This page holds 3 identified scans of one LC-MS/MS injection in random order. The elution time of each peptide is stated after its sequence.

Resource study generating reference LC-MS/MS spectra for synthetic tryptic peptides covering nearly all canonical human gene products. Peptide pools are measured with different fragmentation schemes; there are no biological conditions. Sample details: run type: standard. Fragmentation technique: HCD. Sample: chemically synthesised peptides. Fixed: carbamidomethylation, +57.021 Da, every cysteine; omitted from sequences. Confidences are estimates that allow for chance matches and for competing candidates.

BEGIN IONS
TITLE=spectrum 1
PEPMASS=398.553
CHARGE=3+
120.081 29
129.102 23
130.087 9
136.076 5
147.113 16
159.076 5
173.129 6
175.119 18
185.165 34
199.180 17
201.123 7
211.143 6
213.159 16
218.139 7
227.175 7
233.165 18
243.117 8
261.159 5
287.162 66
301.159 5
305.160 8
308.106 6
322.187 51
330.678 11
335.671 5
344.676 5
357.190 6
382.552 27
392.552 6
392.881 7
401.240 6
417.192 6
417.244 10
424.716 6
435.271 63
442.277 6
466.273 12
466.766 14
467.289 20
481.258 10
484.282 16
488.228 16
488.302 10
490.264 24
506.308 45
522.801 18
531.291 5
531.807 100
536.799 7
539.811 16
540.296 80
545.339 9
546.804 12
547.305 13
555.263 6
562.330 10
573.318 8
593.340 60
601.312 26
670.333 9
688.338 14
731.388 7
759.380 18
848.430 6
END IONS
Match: MERALSALFR
Probability: 99%
Fragment assignments: y9²⁺ (531.807), y3 (435.271), y5 (593.340), y2 (322.187), y4 (506.308), imm. F (120.081), b5 (601.312), y8²⁺ (467.289), b7 (759.380), y9-H2O²⁺ (522.801), y1 (175.119), int LF-CO (233.165), b4 (488.228), b6 (688.338), b6-H2O (670.333), y2-NH3 (305.160), a5 (573.318), int LS (201.123), y3²⁺ (218.139), a7 (731.388), prec-NH3³⁺ (392.881), int LS-CO (173.129), int ERA (357.190), b3 (417.192), prec-H2O³⁺ (392.552), b5²⁺ (301.159), int LF (261.159), b6-H2O²⁺ (335.671), int SA (159.076), b6²⁺ (344.676)
RT (min): 38.7

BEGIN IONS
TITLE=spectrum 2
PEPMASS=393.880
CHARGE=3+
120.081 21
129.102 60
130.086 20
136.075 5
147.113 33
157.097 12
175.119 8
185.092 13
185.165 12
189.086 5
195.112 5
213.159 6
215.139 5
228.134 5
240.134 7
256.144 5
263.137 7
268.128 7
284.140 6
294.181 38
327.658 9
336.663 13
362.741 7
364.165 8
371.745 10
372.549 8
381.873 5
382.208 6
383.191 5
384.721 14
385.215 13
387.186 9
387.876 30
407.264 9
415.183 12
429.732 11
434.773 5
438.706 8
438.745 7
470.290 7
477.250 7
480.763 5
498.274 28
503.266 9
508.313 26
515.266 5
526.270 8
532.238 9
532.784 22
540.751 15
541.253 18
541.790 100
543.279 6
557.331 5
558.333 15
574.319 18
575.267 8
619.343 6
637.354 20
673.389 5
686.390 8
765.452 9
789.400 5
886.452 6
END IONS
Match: PSTEKETIFK
Probability: 99%
Fragment assignments: y9²⁺ (541.790), y1-H2O (129.102), y2 (294.181), y1 (147.113), prec-H2O³⁺ (387.876), y8²⁺ (498.274), y4 (508.313), y9-H2O²⁺ (532.784), imm. F (120.081), y1-NH3 (130.086), y5 (637.354), b6²⁺ (336.663), b2 (185.092), a2 (157.097), b4 (415.183), b6-H2O²⁺ (327.658), y3 (407.264), y6 (765.452), b7²⁺ (387.186), y7-H2O²⁺ (438.745), b5-H2O²⁺ (263.137), b3-H2O (268.128), y5-H2O (619.343), b8 (886.452), b5 (543.279), int TI (215.139), int ST (189.086)
RT (min): 22.3

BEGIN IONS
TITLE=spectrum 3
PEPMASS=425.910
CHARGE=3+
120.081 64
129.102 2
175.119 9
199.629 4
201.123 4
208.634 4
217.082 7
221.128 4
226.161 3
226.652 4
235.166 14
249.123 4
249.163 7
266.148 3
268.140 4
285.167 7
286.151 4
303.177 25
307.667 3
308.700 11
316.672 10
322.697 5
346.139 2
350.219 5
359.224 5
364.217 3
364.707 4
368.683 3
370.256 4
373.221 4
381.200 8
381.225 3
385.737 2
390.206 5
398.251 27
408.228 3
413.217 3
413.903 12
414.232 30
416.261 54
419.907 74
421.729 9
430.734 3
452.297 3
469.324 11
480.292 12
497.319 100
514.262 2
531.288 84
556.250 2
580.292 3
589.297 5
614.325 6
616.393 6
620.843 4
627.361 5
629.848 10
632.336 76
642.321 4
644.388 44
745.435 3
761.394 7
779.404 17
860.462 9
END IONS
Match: QRLVFTDLQR
Probability: 99%
Fragment assignments: b4 (497.319), y4 (531.288), y5 (632.336), prec-H2O³⁺ (419.907), imm. F (120.081), y3 (416.261), b5 (644.388), b3 (398.251), y2 (303.177), y6 (779.404), b4-NH3 (480.292), a4 (469.324), y5²⁺ (316.672), b7 (860.462), b7-H2O²⁺ (421.729), y1 (175.119), y6-H2O²⁺ (381.200), y6-H2O (761.394), int TD (217.082), b2 (285.167), b4²⁺ (249.163), a5 (616.393), y5-H2O (614.325), y6²⁺ (390.206), b5²⁺ (322.697), b5-NH3 (627.361), b6²⁺ (373.221), int FT-CO (221.128), y2-NH3 (286.151), b6-NH3²⁺ (364.707), int FT (249.123), b2-NH3 (268.140), y3²⁺ (208.634), a3 (370.256), b3²⁺ (199.629), b6 (745.435), y5-H2O²⁺ (307.667), b7²⁺ (430.734), b3-NH3 (381.225), b6-H2O²⁺ (364.217), y4²⁺ (266.148), y4-NH3 (514.262)
RT (min): 32.7